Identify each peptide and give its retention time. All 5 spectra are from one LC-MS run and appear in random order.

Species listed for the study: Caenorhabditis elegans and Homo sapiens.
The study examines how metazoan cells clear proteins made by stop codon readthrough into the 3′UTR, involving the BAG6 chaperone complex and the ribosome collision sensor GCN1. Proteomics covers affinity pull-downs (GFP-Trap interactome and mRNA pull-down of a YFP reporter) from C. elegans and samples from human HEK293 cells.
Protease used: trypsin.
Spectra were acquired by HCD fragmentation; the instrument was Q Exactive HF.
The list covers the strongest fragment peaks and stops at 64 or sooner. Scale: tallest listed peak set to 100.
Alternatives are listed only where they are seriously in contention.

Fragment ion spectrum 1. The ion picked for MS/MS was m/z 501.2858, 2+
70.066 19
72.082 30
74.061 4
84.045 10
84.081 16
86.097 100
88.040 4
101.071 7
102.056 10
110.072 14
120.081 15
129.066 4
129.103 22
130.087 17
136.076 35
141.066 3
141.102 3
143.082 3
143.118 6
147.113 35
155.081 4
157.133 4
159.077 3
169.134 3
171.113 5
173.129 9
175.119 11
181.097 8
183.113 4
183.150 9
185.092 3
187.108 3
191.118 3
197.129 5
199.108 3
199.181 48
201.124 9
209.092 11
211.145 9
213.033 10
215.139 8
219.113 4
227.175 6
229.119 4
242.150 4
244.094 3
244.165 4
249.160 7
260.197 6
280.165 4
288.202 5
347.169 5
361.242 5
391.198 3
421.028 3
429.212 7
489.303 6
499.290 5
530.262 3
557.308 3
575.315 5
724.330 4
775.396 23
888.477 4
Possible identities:
#1 LIGNDGATLK	firm, 99%
Peaks accounted for:
L/I immonium	86.097
a2	199.181
y1	147.113
y8	775.396
y1-H2O	129.103
y1-NH3	130.087
K-NH3 immonium	84.081
b2	227.175
y5	489.303
y2	260.197
y3	361.242
D immonium	88.040
y9	888.477
T immonium	74.061
int. DGA	244.094
tR = 53.4 min

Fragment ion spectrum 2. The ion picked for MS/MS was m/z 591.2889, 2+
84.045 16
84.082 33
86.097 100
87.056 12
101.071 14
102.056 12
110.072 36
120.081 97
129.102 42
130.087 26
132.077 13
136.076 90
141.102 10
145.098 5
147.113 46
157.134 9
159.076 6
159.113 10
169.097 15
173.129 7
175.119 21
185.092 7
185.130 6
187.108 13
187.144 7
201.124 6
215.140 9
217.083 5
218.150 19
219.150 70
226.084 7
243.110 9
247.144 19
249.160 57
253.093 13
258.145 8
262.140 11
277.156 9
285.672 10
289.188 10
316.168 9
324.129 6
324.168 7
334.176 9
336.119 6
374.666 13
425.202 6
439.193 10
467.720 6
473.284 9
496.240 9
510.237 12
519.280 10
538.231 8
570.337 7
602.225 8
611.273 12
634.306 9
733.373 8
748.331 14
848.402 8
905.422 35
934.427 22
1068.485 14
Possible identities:
#1 IYGDVDTEAAK	firm, 99%
Peaks accounted for:
L/I immonium	86.097
Y immonium	136.076
a2	249.160
y1	147.113
y1-H2O	129.102
y9	905.422
K-NH3 immonium	84.082
y1-NH3	130.087
y2	218.150
E-H2O immonium	84.045
y10	1068.485
E immonium	102.056
y5	519.280
y3	289.188
b2	277.156
b3-H2O	316.168
y6	634.306
b3	334.176
y7	733.373
y8	848.402
y2-NH3	201.124
int. YGD	336.119
tR = 47.6 min

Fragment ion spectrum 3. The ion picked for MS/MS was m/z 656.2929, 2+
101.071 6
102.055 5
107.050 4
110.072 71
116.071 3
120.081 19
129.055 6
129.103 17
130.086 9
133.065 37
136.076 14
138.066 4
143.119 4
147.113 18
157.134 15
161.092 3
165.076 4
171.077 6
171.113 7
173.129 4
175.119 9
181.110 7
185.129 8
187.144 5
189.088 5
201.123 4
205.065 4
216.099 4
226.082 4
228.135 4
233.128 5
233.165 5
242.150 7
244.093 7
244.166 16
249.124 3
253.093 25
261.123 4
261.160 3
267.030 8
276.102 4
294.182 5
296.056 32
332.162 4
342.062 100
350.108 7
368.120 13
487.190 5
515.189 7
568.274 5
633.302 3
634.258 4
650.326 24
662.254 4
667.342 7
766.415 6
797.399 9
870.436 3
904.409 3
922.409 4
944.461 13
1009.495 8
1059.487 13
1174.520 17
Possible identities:
#1 HDDFFPYASGR	firm, 99%
Peaks accounted for:
H immonium	110.072
b2	253.093
y6	650.326
F immonium	120.081
y10	1174.520
Y immonium	136.076
y9	1059.487
y8	944.461
b3	368.120
y1	175.119
y7	797.399
b3-H2O	350.108
b4	515.189
a4	487.190
b5	662.254
int. PYA	332.162
a5	634.258
int. ASG	216.099
y6-NH3	633.302
tR = 82.4 min

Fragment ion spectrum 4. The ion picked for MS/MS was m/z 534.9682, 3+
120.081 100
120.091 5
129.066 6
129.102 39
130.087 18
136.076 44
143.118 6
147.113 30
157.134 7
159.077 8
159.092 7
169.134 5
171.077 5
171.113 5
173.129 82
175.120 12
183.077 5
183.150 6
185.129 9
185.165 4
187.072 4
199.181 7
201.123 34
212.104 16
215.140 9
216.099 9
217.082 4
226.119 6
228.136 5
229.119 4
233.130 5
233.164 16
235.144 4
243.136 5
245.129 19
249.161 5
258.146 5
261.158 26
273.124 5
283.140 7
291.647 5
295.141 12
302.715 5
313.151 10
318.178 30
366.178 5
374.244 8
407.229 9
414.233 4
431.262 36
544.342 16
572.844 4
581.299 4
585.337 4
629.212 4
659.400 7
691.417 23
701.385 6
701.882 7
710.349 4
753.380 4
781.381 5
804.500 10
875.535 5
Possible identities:
#1 SLTNPNTAIFLIGNK	firm, 99%
Peaks accounted for:
F immonium	120.081
a2	173.129
y1-H2O	129.102
y4	431.262
b2	201.123
y3	318.178
y1	147.113
y2	261.158
y6	691.417
y1-NH3	130.087
y5	544.342
int. NP	212.104
int. TNP-H2O	295.141
int. TNP	313.151
y7	804.500
int. TN	216.099
int. AI	185.129
int. LT	215.140
int. IFL	374.244
y13++	701.882
int. AI-CO	157.134
int. IG-CO	143.118
y8	875.535
b8-H2O	781.381
int. IG	171.113
y4-NH3	414.233
y11-H2O++	585.337
b7-H2O	710.349
tR = 138.4 min

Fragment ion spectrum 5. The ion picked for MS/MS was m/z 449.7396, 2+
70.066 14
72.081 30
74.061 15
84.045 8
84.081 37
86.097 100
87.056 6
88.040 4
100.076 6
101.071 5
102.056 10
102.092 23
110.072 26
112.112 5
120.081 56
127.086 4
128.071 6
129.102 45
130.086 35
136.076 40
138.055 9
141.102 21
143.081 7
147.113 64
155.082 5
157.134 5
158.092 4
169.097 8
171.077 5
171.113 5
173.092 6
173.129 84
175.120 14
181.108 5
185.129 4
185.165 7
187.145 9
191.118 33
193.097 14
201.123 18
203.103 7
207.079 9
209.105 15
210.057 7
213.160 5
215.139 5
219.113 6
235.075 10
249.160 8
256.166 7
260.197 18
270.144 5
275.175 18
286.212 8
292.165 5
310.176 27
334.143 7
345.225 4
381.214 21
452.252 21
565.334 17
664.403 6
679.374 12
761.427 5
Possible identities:
#1 M[Oxidation]SVLAAYK	firm, 99%
Peaks accounted for:
L/I immonium	86.097
y1	147.113
y1-H2O	129.102
Y immonium	136.076
K-NH3 immonium	84.081
y1-NH3	130.086
V immonium	72.081
y2	310.176
y4	452.252
y3	381.214
y5	565.334
b2	235.075
a2	207.079
int. LAA	256.166
b3	334.143
y6	664.403
b2-CH4SO	171.077
y2-H2O	292.165
b3-CH4SO	270.144
tR = 52.6 min